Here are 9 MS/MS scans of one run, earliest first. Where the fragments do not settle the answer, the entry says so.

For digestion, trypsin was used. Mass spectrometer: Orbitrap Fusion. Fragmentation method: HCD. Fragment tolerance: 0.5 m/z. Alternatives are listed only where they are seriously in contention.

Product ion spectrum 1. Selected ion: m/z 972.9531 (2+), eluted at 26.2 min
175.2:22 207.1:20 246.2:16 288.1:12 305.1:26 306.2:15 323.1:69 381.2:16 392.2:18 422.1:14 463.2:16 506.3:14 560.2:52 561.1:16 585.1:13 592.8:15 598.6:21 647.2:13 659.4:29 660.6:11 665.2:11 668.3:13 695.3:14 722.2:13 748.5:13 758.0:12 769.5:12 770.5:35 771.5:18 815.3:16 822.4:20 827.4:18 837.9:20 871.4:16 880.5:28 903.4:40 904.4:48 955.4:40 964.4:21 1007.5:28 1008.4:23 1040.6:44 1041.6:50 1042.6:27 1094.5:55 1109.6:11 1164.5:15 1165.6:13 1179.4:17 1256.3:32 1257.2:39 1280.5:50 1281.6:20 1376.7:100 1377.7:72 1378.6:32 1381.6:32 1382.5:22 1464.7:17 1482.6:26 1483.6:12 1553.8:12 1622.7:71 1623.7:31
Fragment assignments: no assignments
Possible sequences: no confident match

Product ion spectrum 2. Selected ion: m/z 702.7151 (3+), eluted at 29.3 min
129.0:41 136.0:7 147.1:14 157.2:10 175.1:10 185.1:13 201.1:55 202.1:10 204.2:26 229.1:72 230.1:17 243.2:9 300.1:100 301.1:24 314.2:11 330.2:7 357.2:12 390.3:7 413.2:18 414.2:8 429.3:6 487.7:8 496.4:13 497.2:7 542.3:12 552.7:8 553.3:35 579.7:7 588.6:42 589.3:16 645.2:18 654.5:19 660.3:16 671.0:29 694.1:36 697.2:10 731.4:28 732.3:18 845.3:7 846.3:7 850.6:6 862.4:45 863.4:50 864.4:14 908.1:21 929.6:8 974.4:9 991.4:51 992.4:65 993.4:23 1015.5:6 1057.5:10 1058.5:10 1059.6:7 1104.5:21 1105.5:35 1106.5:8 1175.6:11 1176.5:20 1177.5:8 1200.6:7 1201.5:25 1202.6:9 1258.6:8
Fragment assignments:
129.0	y1-H2O
147.1	y1
204.2	b3^2
243.2	y2-NH3 or y4^2
300.1	y5^2
357.2	y3
390.3	b3-NH3
589.3	b10^2
694.1	b6
850.6	y15^2
908.1	y16^2
929.6	y8
1057.5	y9
Possible sequences:
  YKDGTELELKESDIKPLK	medium, 80%

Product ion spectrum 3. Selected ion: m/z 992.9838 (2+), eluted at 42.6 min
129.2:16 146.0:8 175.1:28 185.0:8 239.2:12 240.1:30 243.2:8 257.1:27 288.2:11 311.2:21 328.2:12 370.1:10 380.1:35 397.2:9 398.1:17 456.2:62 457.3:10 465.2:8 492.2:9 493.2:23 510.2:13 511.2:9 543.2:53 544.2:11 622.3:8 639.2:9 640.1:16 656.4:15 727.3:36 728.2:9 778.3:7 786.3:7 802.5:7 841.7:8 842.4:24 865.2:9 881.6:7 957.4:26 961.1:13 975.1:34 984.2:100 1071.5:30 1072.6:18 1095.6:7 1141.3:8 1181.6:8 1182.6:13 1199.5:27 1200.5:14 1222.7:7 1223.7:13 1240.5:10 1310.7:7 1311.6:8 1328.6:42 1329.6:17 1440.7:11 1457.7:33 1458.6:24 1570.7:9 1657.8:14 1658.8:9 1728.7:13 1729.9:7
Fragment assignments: no assignments
Possible sequences: no peptide assigned

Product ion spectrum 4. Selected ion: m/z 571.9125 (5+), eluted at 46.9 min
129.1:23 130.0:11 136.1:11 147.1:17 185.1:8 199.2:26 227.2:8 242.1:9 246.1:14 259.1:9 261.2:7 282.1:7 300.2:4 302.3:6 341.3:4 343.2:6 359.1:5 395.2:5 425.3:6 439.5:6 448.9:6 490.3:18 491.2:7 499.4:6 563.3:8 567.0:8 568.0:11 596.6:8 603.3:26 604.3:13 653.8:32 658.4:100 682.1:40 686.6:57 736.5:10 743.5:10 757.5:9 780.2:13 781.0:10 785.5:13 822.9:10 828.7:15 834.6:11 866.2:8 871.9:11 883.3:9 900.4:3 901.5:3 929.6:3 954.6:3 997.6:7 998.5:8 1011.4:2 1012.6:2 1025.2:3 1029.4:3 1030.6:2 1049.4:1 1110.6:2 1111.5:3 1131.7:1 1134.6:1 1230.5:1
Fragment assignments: no assignments
Possible sequences: not identified

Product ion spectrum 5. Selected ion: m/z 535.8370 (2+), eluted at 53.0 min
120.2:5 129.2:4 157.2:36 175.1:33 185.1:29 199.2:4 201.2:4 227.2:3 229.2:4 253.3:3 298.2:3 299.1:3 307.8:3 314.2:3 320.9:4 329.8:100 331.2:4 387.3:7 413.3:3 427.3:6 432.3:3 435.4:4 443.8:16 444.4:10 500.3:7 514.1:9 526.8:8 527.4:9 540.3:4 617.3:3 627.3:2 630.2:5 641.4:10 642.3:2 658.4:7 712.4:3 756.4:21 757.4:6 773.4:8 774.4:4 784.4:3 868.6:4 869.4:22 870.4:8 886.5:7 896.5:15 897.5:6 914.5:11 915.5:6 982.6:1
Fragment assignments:
157.2	a2
175.1	y1
185.1	b2
298.2	b3
314.2	y2-NH3
329.8	y5^2
331.2	y2
387.3	y6^2
413.3	b4
427.3	y3-NH3
443.8	y7^2
444.4	y3
500.3	y8^2
526.8	parent-H2O^2
540.3	y4-NH3
627.3	b6
641.4	y5-NH3
642.3	y5-NH3 isotope
658.4	y5
712.4	a7
756.4	y6-NH3
757.4	y6-NH3 isotope
773.4	y6
774.4	y6 isotope
869.4	y7-NH3
870.4	y7-NH3 isotope
886.5	y7
896.5	b8
897.5	b8 isotope
982.6	y8-NH3
Possible sequences:
  ALLDTLLRR	high, 98%
Modified residues: none
Bonds covered: 7 of 8

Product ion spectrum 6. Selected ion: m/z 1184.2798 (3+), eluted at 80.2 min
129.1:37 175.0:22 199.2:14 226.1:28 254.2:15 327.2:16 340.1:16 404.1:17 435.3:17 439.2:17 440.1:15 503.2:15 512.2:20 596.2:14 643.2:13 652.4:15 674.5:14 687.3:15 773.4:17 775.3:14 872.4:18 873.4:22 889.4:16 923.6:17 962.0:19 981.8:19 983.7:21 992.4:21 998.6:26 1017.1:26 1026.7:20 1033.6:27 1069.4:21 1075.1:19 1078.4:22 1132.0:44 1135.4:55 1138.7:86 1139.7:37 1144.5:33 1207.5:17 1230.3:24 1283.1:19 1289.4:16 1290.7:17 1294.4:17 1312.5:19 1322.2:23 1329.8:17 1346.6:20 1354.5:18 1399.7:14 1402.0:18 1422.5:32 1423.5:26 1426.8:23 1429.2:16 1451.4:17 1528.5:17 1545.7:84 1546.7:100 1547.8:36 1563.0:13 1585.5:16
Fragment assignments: no assignments
Possible sequences: no confident match

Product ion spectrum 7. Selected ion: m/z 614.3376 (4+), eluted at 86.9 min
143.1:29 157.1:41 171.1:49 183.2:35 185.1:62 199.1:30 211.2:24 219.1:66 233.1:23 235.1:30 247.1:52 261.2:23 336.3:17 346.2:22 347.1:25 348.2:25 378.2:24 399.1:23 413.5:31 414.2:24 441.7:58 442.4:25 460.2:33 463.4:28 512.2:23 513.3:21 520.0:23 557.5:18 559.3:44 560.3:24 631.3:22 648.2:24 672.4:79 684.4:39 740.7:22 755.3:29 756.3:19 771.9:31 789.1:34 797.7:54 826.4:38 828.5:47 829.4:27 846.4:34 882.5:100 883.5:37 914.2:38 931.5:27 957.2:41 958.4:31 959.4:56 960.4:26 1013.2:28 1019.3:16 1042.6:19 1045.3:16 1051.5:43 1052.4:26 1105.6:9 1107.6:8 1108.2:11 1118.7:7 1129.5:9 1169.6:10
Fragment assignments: no assignments
Possible sequences: no peptide assigned

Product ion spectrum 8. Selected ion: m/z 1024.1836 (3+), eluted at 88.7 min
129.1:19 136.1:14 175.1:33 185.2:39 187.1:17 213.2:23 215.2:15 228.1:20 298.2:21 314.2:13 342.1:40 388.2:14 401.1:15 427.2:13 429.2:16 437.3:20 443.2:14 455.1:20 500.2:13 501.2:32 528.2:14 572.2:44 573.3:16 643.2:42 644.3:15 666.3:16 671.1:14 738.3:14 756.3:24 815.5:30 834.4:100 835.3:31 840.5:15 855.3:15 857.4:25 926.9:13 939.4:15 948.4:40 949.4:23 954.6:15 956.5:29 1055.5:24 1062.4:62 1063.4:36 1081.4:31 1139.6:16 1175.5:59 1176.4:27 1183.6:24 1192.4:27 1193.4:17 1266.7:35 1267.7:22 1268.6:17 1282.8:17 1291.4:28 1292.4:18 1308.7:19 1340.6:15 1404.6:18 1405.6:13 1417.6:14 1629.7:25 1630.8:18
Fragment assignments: no assignments
Possible sequences: no confident match

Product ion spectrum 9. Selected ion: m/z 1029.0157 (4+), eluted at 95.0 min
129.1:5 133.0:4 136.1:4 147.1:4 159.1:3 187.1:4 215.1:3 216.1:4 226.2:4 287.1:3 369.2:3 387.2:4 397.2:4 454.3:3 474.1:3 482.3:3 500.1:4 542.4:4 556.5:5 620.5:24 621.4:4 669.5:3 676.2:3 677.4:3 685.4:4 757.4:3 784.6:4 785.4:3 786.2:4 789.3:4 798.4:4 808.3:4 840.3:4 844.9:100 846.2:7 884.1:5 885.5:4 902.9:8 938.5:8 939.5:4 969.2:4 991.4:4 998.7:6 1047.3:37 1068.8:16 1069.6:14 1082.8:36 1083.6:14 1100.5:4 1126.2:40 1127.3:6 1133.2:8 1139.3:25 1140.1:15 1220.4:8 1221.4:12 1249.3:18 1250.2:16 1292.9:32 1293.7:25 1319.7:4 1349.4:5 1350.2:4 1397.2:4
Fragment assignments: no assignments
Possible sequences: no reliable match